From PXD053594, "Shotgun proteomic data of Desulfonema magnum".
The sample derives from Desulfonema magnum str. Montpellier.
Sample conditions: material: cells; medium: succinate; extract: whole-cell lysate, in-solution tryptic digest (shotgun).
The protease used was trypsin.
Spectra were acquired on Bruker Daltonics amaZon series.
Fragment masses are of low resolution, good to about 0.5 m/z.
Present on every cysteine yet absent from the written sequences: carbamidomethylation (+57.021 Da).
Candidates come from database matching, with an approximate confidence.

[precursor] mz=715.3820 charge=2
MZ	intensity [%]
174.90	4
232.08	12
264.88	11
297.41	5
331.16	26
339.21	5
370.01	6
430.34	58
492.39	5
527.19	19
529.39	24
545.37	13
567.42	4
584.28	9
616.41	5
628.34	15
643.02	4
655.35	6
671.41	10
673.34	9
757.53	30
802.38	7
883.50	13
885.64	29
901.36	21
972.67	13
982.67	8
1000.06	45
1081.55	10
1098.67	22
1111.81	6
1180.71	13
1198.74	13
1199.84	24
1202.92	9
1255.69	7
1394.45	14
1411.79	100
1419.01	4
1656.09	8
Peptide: AGVETSGAEVVVVGR
ID confidence: 0.99
Lower-ranked matches: n/a
Elemental formula: C60H104N18O22
Monoisotopic mass: 1428.7573 Da
Error: -5.5 ppm
Bond coverage: 10 of 14
Protein match: Bifunctional protein FolD (folD, A0A975GM66)
Taxon: Desulfonema magnum
Stretches of unproven order: A1-V3, E4-T5, G7-A8
Identified fragments:
430.34: y4
757.53: y7
885.64: y9
331.16: y3
529.39: y5
901.36: b10
527.19: b6-H2O
628.34: y6
1180.71: b13-H2O
883.50: b10-H2O
545.37: b6
1198.74: b13
972.67: y10
232.08: y2
1081.55: b12-H2O
673.34: b8
1202.92: y12
584.28: b7-H2O
982.67: b11-H2O
1255.69: b14
802.38: b9
655.35: b8-H2O
339.21: b4-H2O